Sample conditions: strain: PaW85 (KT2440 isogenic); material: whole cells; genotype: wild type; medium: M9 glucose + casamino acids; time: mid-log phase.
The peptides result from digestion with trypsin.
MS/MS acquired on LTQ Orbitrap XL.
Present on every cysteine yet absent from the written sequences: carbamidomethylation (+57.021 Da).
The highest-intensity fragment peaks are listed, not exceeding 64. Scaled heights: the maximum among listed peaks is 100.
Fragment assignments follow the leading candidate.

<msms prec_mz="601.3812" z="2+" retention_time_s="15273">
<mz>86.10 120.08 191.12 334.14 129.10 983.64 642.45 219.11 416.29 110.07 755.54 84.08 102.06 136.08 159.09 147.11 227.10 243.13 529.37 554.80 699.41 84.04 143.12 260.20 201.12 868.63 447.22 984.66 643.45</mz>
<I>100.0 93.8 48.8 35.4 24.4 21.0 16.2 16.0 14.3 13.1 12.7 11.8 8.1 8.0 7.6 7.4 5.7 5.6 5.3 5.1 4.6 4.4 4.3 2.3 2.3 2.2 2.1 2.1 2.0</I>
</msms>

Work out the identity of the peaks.
y1 +K (147.11), y2 +L (260.20), y4 +GV (416.29), y5 +L (529.37), y6 +L (642.45), y7 +L (755.54), y8 +L (868.63), y9 +D (983.64), b2 +AF (219.11), b3 +D (334.14), b4 +L (447.22), y1-H2O (129.10), a2 (191.12), immonium K-NH3 (84.08), immonium L/I (86.10), immonium F (120.08)

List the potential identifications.
AFDLLLLGVLK
ID confidence: confident
Other candidates: none close

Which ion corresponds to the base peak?
It is immonium L/I at m/z 86.10: the immonium ion of leucine or isoleucine.